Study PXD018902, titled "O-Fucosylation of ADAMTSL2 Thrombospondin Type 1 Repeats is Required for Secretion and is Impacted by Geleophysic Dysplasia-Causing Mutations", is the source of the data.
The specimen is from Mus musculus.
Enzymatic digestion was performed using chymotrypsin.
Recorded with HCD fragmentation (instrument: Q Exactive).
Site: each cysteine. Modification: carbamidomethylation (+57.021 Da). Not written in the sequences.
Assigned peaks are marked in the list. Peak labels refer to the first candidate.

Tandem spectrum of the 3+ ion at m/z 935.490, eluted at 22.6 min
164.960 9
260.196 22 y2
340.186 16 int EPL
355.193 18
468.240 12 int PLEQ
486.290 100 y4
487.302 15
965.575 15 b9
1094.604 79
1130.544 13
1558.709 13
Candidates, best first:
1) TTTPRPVIVEPLEQLDDEDGLPEKL, probability 60%
2) none of these, probability 40%
Measured neutral mass: 2803.448 Da